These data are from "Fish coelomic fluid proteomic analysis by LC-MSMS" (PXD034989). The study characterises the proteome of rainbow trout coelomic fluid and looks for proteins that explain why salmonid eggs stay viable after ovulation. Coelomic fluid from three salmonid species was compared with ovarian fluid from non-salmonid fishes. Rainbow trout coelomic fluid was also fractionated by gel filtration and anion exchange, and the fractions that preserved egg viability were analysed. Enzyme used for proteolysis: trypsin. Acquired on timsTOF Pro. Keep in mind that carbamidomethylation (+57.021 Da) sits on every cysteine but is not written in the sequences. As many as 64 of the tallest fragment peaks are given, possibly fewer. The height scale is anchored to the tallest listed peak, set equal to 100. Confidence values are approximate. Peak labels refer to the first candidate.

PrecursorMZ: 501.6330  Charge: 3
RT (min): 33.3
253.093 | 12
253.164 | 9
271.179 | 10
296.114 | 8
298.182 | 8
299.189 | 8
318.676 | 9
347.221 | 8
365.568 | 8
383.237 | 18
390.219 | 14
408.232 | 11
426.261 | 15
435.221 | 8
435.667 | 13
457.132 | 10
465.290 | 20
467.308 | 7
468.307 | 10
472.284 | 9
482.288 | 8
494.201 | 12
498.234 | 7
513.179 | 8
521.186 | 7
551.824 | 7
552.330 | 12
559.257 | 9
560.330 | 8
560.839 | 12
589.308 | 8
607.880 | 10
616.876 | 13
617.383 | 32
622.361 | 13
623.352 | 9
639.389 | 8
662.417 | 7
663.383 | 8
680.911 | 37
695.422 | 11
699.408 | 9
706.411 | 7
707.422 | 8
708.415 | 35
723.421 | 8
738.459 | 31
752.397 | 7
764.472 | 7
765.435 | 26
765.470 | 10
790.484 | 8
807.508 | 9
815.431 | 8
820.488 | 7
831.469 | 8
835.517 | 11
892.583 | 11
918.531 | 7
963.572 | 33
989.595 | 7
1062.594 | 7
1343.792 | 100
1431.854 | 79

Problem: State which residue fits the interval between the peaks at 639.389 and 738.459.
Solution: That is a gap of 99.070, so it matches valine (V) (residue mass 99.068).

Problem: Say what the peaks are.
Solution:
- 639.389: y5
- 738.459: y6
- 963.572: y8
- 482.288: y8^2+
- 560.330: y9^2+
- 616.876: y10^2+
- 680.911: y11^2+
- 1431.854: y12
- 765.435: b7
- 271.179: y2-NH3
- 408.232: y3-NH3
- 622.361: y5-NH3
- 551.824: y9-NH3^2+
- 607.880: y10-H2O^2+
- 1343.792: y11-NH3
- 707.422: y12-H2O^2+

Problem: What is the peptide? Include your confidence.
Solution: AAQIRPQVLTHLR, confident, 99%

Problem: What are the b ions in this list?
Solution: b7.

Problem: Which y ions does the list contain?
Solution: y5, y6, y8, y9, y10, y11 and y12.

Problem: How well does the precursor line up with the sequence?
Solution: Theory gives m/z 501.6353; the error is then -4.6 ppm.

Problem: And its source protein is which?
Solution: Amyloid-beta A4 protein (EOD39_3064, A0A444TWN9, Acipenser ruthenus), residues 413 to 425 (shared; other genes: 36).